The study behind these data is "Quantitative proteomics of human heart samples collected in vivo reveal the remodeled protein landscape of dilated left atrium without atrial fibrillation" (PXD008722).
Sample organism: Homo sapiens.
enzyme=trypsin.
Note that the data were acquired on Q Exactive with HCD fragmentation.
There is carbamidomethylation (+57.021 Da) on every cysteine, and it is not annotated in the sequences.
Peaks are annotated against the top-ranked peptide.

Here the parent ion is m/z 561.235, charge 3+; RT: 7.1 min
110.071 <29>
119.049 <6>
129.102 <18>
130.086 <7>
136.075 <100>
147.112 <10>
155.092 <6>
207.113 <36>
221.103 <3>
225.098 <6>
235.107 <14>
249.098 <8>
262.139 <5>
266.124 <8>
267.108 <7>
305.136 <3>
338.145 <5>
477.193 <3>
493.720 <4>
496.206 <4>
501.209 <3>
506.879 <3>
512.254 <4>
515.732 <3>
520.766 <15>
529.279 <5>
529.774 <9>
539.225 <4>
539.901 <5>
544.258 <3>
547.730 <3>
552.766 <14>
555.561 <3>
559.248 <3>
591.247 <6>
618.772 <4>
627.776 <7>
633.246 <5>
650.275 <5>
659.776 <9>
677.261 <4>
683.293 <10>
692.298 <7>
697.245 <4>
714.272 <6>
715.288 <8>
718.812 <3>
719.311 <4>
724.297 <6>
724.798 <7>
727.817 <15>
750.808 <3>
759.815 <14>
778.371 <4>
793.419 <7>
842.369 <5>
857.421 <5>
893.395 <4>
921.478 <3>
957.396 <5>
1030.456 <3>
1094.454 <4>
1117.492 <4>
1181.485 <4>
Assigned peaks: 147.112 -> y1, 262.139 -> y2, 496.206 -> y4, 714.272 -> y5, 842.369 -> y6, 957.396 -> y7, 1094.454 -> y8, 547.730 -> y8^2+, 1181.485 -> y9, 591.247 -> y9^2+, 659.776 -> y10^2+, 724.297 -> y11^2+, 759.815 -> y12^2+, 506.879 -> y12^3+, 235.107 -> b2, 501.209 -> b4, 129.102 -> y1-H2O, 130.086 -> y1-NH3, 650.275 -> y5-CH4SO, 697.245 -> y5-NH3, 778.371 -> y6-CH4SO, 893.395 -> y7-CH4SO, 1030.456 -> y8-CH4SO, 515.732 -> y8-CH4SO^2+, 1117.492 -> y9-CH4SO, 559.248 -> y9-CH4SO^2+, 627.776 -> y10-CH4SO^2+, 692.298 -> y11-CH4SO^2+, 715.288 -> y11-H2O^2+, 727.817 -> y12-CH4SO^2+, 750.808 -> y12-H2O^2+, 207.113 -> a2, 539.901 -> precursor-CH4SO^3+, 555.561 -> precursor-NH3^3+, 225.098 -> HS internal, 249.098 -> EH-H2O internal, 267.108 -> EH internal, 338.145 -> AEH internal, 110.071 -> Imm-H, 136.075 -> Imm-Y, 724.798 -> y11^2+ iso1
Top candidate: YAEHSHDKW(+31.99)SM(+15.99)DK
Reliability: very likely
Mods: dioxidation on W9 and oxidation on M11; Calculated monoisotopic mass: 1680.6838 Da; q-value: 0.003; Protein's organism: Homo sapiens; Neutral mass: 1680.683 Da